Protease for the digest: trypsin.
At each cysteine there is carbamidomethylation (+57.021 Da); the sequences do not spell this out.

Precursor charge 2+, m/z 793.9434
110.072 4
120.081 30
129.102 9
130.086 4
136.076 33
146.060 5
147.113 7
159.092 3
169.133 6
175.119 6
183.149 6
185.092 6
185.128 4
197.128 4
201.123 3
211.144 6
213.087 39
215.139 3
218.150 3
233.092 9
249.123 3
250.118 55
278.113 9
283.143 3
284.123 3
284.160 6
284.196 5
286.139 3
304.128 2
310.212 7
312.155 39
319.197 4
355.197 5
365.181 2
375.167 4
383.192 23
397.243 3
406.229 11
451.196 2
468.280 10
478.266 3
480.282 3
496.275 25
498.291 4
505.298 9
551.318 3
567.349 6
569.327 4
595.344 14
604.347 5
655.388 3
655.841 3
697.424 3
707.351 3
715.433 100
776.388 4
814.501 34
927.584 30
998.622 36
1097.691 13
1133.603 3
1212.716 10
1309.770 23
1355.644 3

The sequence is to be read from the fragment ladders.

A precursor at m/z 793.9434 with charge 2+ means a neutral mass of 1585.872 Da.

y ladder from the C-terminus, baseline water + proton = 19.018:
y1 147.113: +128.095 = K
y2 218.150: +71.037 = A
y3 319.197: +101.047 = T
y4 406.229: +87.032 = S
y5 505.298: +99.069 = V
y7 715.433: +210.135 = a gap that fits L/I + P (order open)
y8 814.501: +99.068 = V
y9 927.584: +113.083 = L/I
y10 998.622: +71.038 = A
y11 1097.691: +99.069 = V
y12 1212.716: +115.025 = D
y13 1309.770: +97.054 = P
Mass difference, last y ion to MH+: 277.11 = a gap that fits N + Y (order open)

b-ion ladder, read starting at the N-terminus, from a single proton (1.007):
b2 278.113: +277.106 = a gap that fits N + Y (order open)
b3 375.167: +97.054 = P

Reading, N- to C-terminus: [gap 277.106]PDVALV[gap 210.135]VSTAK (unresolved stretches are given as masses). L stands for leucine or isoleucine, which have the same mass.

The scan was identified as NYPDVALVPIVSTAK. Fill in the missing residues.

NY weighs 277.106, for the gap of 277.106.
PI weighs 210.137, for the gap of 210.135.
Calculated mass 1585.872 Da; observed 1585.872 Da.

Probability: 99%
Ion assignments: y1-H2O at 129.102, y1-NH3 at 130.086, immonium Y at 136.076, y1 at 147.113, internal VP-CO at 169.133, internal PI-CO at 183.149, internal PD-CO at 185.092, internal AL at 185.128, internal VP at 197.128, y2-NH3 at 201.123, internal PI at 211.144, internal PD at 213.087, y2 at 218.150, a2 at 250.118, b2 at 278.113, internal VAL at 284.196, internal DVA at 286.139, internal LVP at 310.212, internal PDV at 312.155, y3 at 319.197, b3 at 375.167, internal PDVA at 383.192, internal PIVS at 397.243, y4 at 406.229, internal PDVAL at 496.275, internal PIVST at 498.291, y5 at 505.298, internal PIVSTA at 569.327, internal PDVALV at 595.344, y13++ at 655.388, y7-H2O at 697.424, y7 at 715.433, y8 at 814.501, y9 at 927.584, y10 at 998.622, y11 at 1097.691, y12 at 1212.716, y13 at 1309.770